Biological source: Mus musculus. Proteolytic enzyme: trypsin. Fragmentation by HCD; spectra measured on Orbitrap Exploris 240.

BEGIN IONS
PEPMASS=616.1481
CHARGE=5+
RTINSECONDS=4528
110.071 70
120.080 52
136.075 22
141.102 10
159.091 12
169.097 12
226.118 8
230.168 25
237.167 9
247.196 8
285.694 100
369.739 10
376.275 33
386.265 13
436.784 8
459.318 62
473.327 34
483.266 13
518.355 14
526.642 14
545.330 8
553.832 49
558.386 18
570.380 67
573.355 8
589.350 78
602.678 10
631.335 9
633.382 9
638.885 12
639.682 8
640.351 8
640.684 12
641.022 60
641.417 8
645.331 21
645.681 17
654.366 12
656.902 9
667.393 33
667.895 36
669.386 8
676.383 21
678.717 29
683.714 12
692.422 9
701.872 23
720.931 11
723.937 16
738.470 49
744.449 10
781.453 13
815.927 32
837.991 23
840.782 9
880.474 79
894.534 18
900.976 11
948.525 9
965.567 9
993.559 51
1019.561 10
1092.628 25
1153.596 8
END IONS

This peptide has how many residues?
24 residues.

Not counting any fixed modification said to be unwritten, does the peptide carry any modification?
Yes, it bears a TMT 6/10/11-plex tag on K2 and a TMT 6/10/11-plex tag on K24.

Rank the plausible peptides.
TK[TMT6plex]VADYMNHLIDIGVAGFRLDAAK[TMT6plex] (99%)

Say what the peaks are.
376.275 is y1 +K[TMT6plex], 518.355 is y3 +AA, 633.382 is y4 +D, 553.832 is y8(2+), 589.350 is y9(2+) +A, 638.885 is y10(2+) +V, 667.393 is y11(2+) +G, 723.937 is y12(2+) +I, 781.453 is y13(2+) +D, 837.991 is y14(2+) +I, 894.534 is y15(2+) +L, 459.318 is b2 +TK[TMT6plex], 558.386 is b3 +V, 744.449 is b5 +AD, 645.331 is b9(2+), 701.872 is b10(2+) +L, 815.927 is b12(2+) +ID, 900.976 is b14(2+) +IG, 110.071 is imm H, 120.080 is imm F, 136.075 is imm Y, 667.895 is y11(2+) isotope

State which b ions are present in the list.
b2, b3, b5, b9, b10, b12 and b14.

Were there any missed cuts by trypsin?
2 missed, following K2 and R19.